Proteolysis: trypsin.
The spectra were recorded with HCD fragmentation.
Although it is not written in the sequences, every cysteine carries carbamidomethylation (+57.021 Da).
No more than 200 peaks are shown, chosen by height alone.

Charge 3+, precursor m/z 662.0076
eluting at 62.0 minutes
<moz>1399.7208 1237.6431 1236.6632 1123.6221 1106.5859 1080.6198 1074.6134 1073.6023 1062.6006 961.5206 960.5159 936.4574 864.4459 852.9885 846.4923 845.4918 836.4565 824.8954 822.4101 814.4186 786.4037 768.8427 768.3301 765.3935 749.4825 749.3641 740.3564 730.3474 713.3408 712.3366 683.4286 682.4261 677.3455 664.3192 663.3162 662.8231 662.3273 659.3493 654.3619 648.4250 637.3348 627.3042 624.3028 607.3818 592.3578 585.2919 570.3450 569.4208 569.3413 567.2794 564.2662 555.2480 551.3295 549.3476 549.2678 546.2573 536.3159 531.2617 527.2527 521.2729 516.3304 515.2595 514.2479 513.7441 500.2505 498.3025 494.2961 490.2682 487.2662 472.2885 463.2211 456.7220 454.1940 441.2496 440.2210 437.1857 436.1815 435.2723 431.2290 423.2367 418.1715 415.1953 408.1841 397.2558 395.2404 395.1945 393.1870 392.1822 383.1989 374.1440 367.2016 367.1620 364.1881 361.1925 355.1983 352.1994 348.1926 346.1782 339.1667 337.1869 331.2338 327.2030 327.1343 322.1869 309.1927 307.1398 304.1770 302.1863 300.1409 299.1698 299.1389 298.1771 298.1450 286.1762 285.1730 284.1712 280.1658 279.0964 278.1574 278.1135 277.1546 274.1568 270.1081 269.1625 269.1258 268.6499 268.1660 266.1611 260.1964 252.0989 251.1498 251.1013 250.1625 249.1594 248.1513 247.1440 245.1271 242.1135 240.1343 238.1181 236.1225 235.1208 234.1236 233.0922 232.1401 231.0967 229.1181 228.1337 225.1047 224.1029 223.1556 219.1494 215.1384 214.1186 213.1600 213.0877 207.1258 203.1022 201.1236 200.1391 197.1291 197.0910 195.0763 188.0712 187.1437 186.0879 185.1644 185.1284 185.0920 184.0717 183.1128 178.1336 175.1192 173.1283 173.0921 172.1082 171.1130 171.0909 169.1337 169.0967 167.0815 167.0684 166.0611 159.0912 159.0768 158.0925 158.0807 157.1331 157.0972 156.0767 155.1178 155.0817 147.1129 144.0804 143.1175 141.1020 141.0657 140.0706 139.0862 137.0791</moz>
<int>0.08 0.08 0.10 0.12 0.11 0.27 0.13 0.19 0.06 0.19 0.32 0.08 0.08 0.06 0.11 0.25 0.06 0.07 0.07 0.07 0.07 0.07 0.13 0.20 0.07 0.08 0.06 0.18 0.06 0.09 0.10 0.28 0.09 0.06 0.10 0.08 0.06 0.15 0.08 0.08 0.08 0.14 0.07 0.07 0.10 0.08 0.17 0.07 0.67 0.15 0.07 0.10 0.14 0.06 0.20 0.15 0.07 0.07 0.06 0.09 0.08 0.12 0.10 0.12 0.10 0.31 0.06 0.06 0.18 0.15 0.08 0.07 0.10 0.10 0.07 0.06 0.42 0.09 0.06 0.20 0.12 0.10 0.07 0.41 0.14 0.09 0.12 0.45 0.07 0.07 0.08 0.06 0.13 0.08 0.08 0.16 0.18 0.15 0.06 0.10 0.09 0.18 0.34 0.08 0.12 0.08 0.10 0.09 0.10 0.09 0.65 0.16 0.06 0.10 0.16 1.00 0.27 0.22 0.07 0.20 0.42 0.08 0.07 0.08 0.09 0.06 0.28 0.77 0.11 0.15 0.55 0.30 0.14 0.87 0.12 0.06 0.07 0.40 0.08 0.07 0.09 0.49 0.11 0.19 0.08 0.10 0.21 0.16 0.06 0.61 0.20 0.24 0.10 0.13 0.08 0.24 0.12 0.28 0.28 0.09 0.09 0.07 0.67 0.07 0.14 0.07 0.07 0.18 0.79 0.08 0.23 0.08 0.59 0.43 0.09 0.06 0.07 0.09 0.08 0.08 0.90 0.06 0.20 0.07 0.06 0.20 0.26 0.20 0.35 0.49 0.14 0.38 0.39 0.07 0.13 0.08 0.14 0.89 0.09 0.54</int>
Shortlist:
- ETGPSLYYIDYIATLHK - 0.99
PTMs: none
Elemental formula: C93H138N20O28
Monoisotopic mass: 1982.9989 Da
Residues the ladder does not order: E1-T2, G3-L6
Peak annotations: 284.1712 = y2 | 266.1611 = y2-H2O | 569.3413 = y5 | 397.2558 = y3 | 147.1129 = y1 | 960.5159 = y8 | 498.3025 = y4 | 682.4261 = y6 | 203.1022 = a2 | 845.4918 = y7 | 213.0877 = b2-H2O | 961.5206 = y8+i | 1073.6023 = y9 | 730.3474 = b7-H2O | 570.3450 = y5+i | 285.1730 = y2+i | 567.2794 = b6-H2O | 551.3295 = y5-H2O | 1074.6134 = y9+i | 846.4923 = y7+i | 454.1940 = b5-H2O | 231.0967 = b2 | 1236.6632 = y10 | 683.4286 = y6+i | 585.2919 = b6 | 1399.7208 = y11 | 270.1081 = b3-H2O | 367.1620 = b4-H2O